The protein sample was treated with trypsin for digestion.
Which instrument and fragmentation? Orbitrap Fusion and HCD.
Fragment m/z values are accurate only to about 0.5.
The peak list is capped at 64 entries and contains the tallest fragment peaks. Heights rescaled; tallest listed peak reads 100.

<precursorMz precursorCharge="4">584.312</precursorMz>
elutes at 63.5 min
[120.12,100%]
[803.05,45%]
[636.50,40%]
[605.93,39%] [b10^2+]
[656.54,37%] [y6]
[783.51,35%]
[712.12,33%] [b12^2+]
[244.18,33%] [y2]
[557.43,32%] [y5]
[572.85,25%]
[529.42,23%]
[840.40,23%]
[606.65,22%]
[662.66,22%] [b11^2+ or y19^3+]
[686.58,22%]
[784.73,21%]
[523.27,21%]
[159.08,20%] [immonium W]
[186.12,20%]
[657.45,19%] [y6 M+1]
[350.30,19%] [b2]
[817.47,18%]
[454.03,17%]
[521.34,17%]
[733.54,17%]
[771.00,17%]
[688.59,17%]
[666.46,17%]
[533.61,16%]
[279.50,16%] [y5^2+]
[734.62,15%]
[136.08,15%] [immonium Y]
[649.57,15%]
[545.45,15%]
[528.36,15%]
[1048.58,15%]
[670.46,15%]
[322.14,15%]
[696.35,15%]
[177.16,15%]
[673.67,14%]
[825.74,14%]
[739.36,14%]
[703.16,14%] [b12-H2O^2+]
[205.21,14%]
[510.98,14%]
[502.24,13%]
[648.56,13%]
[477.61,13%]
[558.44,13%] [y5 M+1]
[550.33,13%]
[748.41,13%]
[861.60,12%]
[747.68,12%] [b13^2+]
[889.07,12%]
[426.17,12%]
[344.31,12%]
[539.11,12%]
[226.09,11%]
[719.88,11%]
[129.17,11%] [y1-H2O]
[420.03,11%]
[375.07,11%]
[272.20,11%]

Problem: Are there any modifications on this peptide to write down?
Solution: No.

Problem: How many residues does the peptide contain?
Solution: The peptide is 21 residues long.

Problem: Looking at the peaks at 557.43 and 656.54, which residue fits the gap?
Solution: A gap of 99.11 fits valine (V), residue mass 99.07.

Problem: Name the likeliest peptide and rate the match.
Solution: YWTEALGHHDIVAGQVLVTPK (prob. 0.99)

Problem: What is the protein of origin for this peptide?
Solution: Glutamate 5-kinase (proB, A0AAX3WBN0), residues 95 to 115.

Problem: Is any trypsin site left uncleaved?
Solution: The peptide contains none.

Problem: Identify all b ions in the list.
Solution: b2, b10, b12 and b13.

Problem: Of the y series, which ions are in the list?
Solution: y2, y5 and y6.